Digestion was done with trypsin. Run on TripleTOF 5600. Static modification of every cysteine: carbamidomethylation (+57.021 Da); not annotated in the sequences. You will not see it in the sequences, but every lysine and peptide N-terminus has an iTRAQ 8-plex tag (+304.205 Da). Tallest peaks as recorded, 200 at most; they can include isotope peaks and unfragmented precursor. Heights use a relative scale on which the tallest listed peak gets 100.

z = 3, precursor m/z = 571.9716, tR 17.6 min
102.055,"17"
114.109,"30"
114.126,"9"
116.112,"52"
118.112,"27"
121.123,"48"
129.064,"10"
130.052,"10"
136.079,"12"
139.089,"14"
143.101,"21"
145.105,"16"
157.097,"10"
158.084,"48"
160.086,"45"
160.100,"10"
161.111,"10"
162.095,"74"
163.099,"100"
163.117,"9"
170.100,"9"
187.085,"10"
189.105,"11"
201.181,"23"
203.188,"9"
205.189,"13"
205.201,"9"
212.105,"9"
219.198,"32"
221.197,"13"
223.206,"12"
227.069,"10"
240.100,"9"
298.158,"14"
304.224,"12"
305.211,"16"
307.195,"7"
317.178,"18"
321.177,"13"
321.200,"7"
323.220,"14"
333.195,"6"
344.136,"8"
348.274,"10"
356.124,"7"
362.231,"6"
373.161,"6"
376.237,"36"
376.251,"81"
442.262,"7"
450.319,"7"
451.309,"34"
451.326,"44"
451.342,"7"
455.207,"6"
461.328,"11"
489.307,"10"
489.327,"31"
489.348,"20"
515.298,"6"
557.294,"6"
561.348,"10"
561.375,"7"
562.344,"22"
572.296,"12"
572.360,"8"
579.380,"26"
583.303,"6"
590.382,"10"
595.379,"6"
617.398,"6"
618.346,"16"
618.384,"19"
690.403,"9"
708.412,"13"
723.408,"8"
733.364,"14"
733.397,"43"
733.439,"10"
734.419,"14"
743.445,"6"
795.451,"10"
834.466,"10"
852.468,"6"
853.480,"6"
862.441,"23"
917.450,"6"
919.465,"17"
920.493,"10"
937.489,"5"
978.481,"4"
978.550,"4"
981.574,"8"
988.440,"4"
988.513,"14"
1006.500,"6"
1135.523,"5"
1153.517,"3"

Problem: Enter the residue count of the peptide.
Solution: It contains 10 residues.

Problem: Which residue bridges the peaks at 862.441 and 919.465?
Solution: The match is glycine (G): gap 57.024, residue mass 57.021.

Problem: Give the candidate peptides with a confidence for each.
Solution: AIEDEGSEQK (confidence 99%)

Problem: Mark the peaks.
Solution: 451.33 -> y1 +K; 579.38 -> y2 +Q; 708.41 -> y3 +E; 795.45 -> y4 +S; 852.47 -> y5 +G; 376.25 -> b1 +A; 489.33 -> b2 +I; 618.38 -> b3 +E; 733.40 -> b4 +D; 862.44 -> b5 +E; 919.47 -> b6 +G; 1006.50 -> b7 +S; 1135.52 -> b8 +E; 562.34 -> y2-NH3; 690.40 -> y3-H2O; 834.47 -> y5-H2O; 590.38 -> a3; 102.06 -> E immonium; 305.21 -> tag ion; 114.11 -> reporter; 116.11 -> reporter; 118.11 -> reporter; 121.12 -> reporter

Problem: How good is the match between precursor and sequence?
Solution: The calculated m/z comes out at 571.9753, for an error of -6.6 ppm.

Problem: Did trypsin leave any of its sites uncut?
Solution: No site was missed.

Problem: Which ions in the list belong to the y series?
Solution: y1, y2, y3, y4 and y5.